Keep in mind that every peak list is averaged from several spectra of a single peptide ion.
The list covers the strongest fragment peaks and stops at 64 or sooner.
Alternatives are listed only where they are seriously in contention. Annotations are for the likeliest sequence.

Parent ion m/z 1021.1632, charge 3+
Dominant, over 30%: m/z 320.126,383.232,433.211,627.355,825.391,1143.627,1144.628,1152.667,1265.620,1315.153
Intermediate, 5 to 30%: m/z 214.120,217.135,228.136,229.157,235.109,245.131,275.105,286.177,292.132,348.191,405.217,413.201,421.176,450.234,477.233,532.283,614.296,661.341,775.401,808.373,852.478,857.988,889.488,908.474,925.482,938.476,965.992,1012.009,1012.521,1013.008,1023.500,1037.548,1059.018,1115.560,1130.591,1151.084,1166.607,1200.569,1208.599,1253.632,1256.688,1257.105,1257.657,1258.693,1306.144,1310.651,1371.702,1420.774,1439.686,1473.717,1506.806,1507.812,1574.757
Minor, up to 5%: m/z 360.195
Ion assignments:
mz,ion
320.126,b3
825.391,y7
1265.620,y23^2
1315.153,y24^2
433.211,b4
938.476,y8
1310.651,y12
1574.757,y14
1151.084,y21^2
1059.018,y19^2
1115.560,y20^2
1208.599,y22^2
908.474,y16^2
1257.105,y23-NH3^2
1473.717,y13
1037.548,y9
808.373,y7-NH3
1371.702,y25^2
214.120,int. VN
1253.632,y11
1023.500,y18^2
292.132,a3
1306.144,y24-H2O^2
614.296,y5
348.191,y3
405.217,a4
477.233,y4
532.283,b5
450.234,int. KTYG
965.992,y17^2
413.201,y7^2
1166.607,y10
Leading candidate: DGFIVNDALADDLKTYGSEVLPNHENSK
Probability correct: 99%
Modifications: none
Formula: C133H205N35O48
Calculated monoisotopic mass: 3060.4676 Da
Intensity explained: 49%
Backbone bonds with an ion: 21 of 27
Protein match: Glutathione hydrolase proenzyme (ggt, P18956)
Protein's organism: Escherichia coli
Order not shown by the fragments: D1-F3, L13-K14, P22-N23, N26-K28

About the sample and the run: The sample was sourced from Escherichia coli. Precursor fragmentation: HCD.